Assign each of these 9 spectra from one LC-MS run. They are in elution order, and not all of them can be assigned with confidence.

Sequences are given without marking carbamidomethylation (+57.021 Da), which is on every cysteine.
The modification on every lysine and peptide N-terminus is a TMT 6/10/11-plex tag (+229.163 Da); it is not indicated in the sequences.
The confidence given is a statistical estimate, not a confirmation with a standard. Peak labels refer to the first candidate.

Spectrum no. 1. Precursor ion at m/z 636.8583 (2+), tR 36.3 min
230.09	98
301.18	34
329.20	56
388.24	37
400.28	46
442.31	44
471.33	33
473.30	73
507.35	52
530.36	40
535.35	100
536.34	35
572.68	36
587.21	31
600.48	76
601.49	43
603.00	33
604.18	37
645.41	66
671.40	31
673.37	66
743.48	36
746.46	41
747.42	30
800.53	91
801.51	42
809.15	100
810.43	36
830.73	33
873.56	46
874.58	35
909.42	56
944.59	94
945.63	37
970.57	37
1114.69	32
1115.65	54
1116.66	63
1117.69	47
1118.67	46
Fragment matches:
y5: 473.30
y7: 673.37
y9: 873.56
y10: 944.59
b1: 329.20
b2: 400.28
b3: 471.33
b4: 600.48
b5: 671.40
b6: 800.53
b8: 970.57
a1: 301.18
b6+i: 801.51
y10+i: 945.63
Peptide: VAAEAEVAGAR
Chance of being right: 0.95
Close rivals: -
Precursor mass error: -1.3 ppm; Share of listed intensity explained: 38%; Backbone bonds with an ion: 7 of 10; Observed mass: 1271.702 Da

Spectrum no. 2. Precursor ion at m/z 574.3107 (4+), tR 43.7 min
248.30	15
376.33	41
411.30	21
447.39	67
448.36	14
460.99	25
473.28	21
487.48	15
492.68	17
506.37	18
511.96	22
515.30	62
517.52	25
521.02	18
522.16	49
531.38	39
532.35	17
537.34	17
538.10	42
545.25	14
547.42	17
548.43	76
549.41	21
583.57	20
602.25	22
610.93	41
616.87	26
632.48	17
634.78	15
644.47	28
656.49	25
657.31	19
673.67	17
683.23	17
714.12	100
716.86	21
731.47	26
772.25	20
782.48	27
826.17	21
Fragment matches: no assignments
Peptide: no reliable match
Observed mass: 2293.214 Da

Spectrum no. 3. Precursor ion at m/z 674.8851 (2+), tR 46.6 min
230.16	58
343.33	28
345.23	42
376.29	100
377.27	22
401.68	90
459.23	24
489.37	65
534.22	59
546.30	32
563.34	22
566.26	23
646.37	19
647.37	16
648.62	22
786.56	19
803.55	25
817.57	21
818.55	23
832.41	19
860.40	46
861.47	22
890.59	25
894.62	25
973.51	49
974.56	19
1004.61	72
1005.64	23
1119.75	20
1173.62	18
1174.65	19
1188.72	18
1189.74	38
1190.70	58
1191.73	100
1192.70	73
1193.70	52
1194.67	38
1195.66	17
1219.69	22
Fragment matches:
y1: 376.29
y2: 489.37
y4: 803.55
y5: 890.59
y6: 1004.61
b1: 345.23
b2: 459.23
b3: 546.30
b5: 860.40
b6: 973.51
y4-NH3: 786.56
a4: 646.37
a5: 832.41
y1+i: 377.27
b5+i: 861.47
b6+i: 974.56
y6+i: 1005.64
Peptide: DNSQWLK
Chance of being right: 0.80
Close rivals: another sequence or form [0.20]
Observed mass: 1347.756 Da

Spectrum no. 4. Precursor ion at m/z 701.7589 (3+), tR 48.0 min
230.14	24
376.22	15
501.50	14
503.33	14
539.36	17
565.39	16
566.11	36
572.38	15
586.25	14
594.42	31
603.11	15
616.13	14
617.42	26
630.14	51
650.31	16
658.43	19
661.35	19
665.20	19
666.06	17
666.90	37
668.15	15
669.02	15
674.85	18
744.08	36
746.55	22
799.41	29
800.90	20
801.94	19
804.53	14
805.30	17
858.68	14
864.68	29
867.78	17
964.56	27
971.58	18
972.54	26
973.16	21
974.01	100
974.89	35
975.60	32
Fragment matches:
y1: 376.22
y3: 617.42
y4: 746.55
y11²⁺: 858.68
b3: 501.50
b4: 572.38
b7²⁺: 594.42
b8²⁺: 630.14
b10²⁺: 744.08
b11²⁺: 800.90
b12²⁺: 864.68
Peptide: ASIAEEKAVELQK
Chance of being right: 0.90
Close rivals: -
Precursor mass error: -0.3 ppm; Share of listed intensity explained: 28%; Backbone bonds with an ion: 9 of 12; Observed mass: 2102.255 Da

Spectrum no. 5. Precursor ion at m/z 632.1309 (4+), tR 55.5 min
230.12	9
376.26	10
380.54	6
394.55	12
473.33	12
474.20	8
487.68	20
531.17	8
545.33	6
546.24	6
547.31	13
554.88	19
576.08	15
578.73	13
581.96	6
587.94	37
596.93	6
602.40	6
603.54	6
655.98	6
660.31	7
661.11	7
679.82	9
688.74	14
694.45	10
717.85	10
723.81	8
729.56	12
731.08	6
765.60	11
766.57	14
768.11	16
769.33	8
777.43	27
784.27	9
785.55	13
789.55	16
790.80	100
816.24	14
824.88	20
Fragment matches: no assignments
Peptide: no peptide assigned
Observed mass: 2524.494 Da

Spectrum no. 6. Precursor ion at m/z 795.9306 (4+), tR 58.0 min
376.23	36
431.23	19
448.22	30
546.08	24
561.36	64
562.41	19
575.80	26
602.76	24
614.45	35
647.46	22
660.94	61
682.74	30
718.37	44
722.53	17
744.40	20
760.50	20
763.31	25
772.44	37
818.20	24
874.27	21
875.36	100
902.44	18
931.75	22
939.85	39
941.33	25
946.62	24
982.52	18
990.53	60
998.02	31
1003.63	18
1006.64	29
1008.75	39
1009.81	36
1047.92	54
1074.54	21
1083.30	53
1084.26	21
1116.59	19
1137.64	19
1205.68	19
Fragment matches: no assignments
Peptide: none found
Observed mass: 3179.693 Da

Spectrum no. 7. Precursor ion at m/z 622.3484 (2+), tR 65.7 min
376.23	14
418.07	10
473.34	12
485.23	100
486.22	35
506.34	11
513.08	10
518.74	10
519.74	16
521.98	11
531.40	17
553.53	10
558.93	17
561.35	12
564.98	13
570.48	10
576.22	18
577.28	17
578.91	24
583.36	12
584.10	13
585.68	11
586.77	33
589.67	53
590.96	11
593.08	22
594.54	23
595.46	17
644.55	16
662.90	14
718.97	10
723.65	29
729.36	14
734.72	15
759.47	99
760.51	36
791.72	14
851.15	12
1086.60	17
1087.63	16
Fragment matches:
y3: 485.23
b2: 418.07
b3: 531.40
b4: 644.55
b5: 759.47
y4-NH3: 583.36
y3+i: 486.22
b5+i: 760.51
Peptide: TSLLDYFR
Chance of being right: 0.40
Close rivals: another sequence or form [0.60]
Observed mass: 1242.682 Da

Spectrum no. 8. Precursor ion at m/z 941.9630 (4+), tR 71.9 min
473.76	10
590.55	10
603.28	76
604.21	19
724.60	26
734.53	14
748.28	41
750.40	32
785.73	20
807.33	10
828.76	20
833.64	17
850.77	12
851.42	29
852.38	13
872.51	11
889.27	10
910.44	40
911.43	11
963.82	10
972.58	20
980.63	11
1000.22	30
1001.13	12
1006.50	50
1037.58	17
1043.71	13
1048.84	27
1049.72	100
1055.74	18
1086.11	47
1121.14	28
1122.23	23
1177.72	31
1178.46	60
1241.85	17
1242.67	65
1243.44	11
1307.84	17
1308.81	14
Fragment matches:
y5: 603.28
y6: 750.40
y7: 851.42
y9: 1037.58
b6: 734.53
b18²⁺: 1121.14
b19²⁺: 1177.72
b21²⁺: 1307.84
y5+i: 604.21
y7+i: 852.38
Peptide: ASGAAFVIFSSTDEAEKALEMNGETFPDSER
Chance of being right: 0.90
Close rivals: -
Precursor mass error: -1.7 ppm; Share of listed intensity explained: 26%; Backbone bonds with an ion: 8 of 30; Observed mass: 3763.823 Da

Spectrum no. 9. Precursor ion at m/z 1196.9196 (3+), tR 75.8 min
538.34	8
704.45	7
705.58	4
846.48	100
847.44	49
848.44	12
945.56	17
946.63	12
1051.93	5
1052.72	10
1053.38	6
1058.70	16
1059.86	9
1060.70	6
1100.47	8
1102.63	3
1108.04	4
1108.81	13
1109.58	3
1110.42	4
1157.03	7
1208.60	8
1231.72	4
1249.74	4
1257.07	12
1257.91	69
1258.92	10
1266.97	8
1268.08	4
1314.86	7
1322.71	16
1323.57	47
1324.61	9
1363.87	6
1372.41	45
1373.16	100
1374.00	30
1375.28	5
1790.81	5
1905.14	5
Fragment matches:
y8: 846.48
y9: 945.56
y10: 1058.70
b4: 704.45
b8: 1102.63
b9: 1231.72
b14: 1790.81
b18²⁺: 1108.81
b22²⁺: 1322.71
b23²⁺: 1372.41
b21-H2O²⁺: 1257.07
b4+i: 705.58
y8+i: 847.44
y9+i: 946.63
y10+i: 1059.86
Peptide: SSNWPSDVECDNGIIQAIDTVLVPGAYEGPR
Chance of being right: 0.90
Close rivals: -
Precursor mass error: -1.0 ppm; Share of listed intensity explained: 45%; Backbone bonds with an ion: 8 of 30; Observed mass: 3587.737 Da

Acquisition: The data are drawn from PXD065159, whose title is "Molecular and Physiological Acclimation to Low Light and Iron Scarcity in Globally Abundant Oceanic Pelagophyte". The sample was prepared from Pelagomonas calceolata. The study examines how the marine pelagophyte Pelagomonas calceolata acclimates to combined iron and light limitation. Cultures grown at high or low light and iron replete, deplete, or iron-resupplied were sampled at day and night for TMT-labelled proteomics, pooled into five TMT 10-plex sets with internal reference channels and fractionated by high-pH chromatography. Digestion enzyme: trypsin. Instrument: LTQ Orbitrap Velos (fragmentation by CID). Fragment m/z values are accurate only to about 0.5.